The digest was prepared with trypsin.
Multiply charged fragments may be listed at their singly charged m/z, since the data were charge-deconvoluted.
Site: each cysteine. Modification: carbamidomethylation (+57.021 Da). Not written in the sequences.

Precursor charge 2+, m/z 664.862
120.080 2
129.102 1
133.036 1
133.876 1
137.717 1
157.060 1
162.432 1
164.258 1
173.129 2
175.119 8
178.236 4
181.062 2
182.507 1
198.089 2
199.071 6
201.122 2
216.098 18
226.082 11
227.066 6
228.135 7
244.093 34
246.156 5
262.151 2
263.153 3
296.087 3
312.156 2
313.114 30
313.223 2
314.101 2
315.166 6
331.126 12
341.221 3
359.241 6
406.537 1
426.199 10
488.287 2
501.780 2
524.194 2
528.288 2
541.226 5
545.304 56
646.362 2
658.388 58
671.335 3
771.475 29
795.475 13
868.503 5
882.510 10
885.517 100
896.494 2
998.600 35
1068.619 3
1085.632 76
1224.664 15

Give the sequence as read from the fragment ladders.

Precursor neutral mass is 1327.709 Da (m/z 664.862, charge state 2+).

y ions: C-terminus first, starting mass water plus a proton (19.018):
y1 175.119: +156.101 = R
y2 246.156: +71.037 = A
y3 359.241: +113.085 = L/I
y4 488.287: +129.046 = E
y5 545.304: +57.017 = G
y6 658.388: +113.084 = L/I
y7 771.475: +113.087 = L/I
y8 885.517: +114.042 = N
y9 998.600: +113.083 = L/I
y10 1085.632: +87.032 = S
Whole peptide (MH+) minus the last y ion: 243.08 = a gap (could be D + Q, or E + N, or G + W, in either order)

b-ion ladder, read starting at the N-terminus, from a single proton (1.007):
b2 244.093: +243.086 = a gap (could be D + Q, or E + N, or G + W, in either order)
b3 331.126: +87.033 = S
b? 671.335: +340.209 = an open gap

Partial sequence: <gap 243.086>SLNLLGELAR. Mass does not tell L from I, so L stands for either.

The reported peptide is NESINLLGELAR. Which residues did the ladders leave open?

243.086 = NE (calculated 243.086)
The whole peptide comes to 1327.710 Da, against 1327.709 measured.

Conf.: confident
Peak assignments:
173.129	int SI-CO
175.119	y(1)
201.122	int SI
216.098	a(2)
226.082	b(2)-H2O
227.066	b(2)-NH3
228.135	int IN
244.093	b(2)
246.156	y(2)
313.114	b(3)-H2O
314.101	b(3)-NH3
315.166	int SIN
331.126	b(3)
341.221	int INL
359.241	y(3)
426.199	b(4)-H2O
488.287	y(4)
541.226	b(5)-NH3
545.304	y(5)
658.388	y(6)
671.335	b(6)
771.475	y(7)
885.517	y(8)
998.600	y(9)
1068.619	y(10)-NH3
1085.632	y(10)